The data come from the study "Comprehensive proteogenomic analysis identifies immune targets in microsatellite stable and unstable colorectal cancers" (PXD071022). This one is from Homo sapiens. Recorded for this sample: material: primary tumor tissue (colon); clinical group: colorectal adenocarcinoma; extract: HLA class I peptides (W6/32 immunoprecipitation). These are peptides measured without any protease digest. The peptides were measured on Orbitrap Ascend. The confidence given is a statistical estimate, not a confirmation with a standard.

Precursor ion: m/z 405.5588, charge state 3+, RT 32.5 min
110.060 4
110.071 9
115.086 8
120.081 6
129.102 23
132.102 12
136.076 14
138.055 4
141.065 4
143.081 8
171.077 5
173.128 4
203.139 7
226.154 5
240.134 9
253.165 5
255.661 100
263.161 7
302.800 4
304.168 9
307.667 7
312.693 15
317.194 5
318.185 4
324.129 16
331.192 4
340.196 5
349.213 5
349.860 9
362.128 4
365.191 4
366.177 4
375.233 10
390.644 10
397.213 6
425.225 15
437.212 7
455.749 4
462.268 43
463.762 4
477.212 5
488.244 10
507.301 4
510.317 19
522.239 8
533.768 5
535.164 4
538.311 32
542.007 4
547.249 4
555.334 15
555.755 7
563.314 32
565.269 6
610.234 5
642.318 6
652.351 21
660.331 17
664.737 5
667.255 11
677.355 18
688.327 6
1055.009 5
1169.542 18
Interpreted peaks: 462.268: y4 | 538.311: b6 | 563.314: y5 | 652.351: b7 | 510.317: a6 | 677.355: y6 | 660.331: y6-NH3 | 425.225: b5 | 132.102: y1 | 375.233: y3 | 533.768: b11-NH3²⁺
Possible peptides:
- GPRGGLNTSRSL | secure
Mods: none | Chemical formula: C49H87N19O17 | Theoretical neutral mass: 1213.6527 Da | Error: +1.5 ppm | Cleavages seen: 6 of 11 | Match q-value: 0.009 | Source protein: Myocyte-specific enhancer factor 2B (MEF2B, Q02080) | Location: 217-228 | Order not fixed by the main ion series: G1-G5, R10-S11